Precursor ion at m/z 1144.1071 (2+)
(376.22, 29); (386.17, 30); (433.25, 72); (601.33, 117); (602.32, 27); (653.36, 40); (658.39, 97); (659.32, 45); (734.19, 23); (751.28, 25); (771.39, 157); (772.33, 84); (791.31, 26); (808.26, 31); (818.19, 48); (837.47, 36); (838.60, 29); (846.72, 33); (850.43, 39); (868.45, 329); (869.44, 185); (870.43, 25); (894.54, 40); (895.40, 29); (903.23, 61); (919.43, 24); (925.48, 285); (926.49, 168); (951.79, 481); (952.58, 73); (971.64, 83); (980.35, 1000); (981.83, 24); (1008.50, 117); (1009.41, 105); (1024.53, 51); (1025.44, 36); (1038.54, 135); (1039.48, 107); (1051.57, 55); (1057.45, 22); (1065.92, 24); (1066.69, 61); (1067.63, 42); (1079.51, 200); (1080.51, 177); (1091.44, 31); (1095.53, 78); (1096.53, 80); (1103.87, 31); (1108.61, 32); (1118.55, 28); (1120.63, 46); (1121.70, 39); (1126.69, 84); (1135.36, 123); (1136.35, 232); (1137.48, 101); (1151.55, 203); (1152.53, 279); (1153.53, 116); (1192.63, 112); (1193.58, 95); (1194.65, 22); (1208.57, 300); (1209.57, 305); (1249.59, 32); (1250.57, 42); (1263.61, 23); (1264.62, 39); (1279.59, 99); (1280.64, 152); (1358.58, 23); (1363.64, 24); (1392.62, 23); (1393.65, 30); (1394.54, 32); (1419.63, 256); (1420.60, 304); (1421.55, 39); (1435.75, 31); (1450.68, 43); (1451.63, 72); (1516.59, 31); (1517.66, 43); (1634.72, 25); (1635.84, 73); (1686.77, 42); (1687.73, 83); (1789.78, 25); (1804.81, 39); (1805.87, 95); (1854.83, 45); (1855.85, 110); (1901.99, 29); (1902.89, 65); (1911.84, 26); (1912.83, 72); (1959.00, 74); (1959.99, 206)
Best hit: (+229.16)-VGPP(+15.99)GPSGNAGP(+15.99)P(+15.99)GPP(+15.99)GPAGK(+229.16) (prob. 85%)
Mods: a TMT 6/10/11-plex tag on the N-terminus, oxidation on P4, oxidation on P12, oxidation on P13, oxidation on P16 and a TMT 6/10/11-plex tag on K21; Monoisotopic mass: 2286.2010 Da; Precursor mass error: -0.6 ppm; Bonds covered: 17 of 20; Species: Homo sapiens; Measured neutral mass: 2286.200 Da; Residues whose order the peaks leave open: P4-G5, P6-S7, P18-A19
Peaks accounted for: y1 376.22 | b2 386.17 | y2 433.25 | y4 601.33 | y4 13C 602.32 | b5 653.36 | y5 658.39 | y5 13C 659.32 | y6 771.39 | y6 13C 772.33 | b7 837.47 | y7-H2O 850.43 | y7 868.45 | y7 13C 869.44 | y8 925.48 | y8 13C 926.49 | y19^2 951.79 | y20^2 980.35 | b9 1008.50 | y9 1038.54 | y9 13C 1039.48 | a10 1051.57 | b10 1079.51 | a11 1108.61 | b11-H2O 1118.55 | precursor-H2O^2 1135.36 | y10 1151.55 | y11 1208.57 | b12 1249.59 | y12 1279.59 | y13 1393.65 | y13 13C 1394.54 | b14 1419.63 | y14 1450.68 | b15 1516.59 | y16 1634.72 | b17 1686.77 | y18 1804.81 | b19 1854.83 | y19 1901.99 | b20 1911.84 | y20 1959.00

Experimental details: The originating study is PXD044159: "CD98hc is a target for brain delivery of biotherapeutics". The sample under study is from Homo sapiens. Peptides were produced with trypsin as the protease. The mass spectrometer used was Orbitrap Fusion, with CID as the fragmentation method. Expect fragment mass errors of up to 0.5 m/z.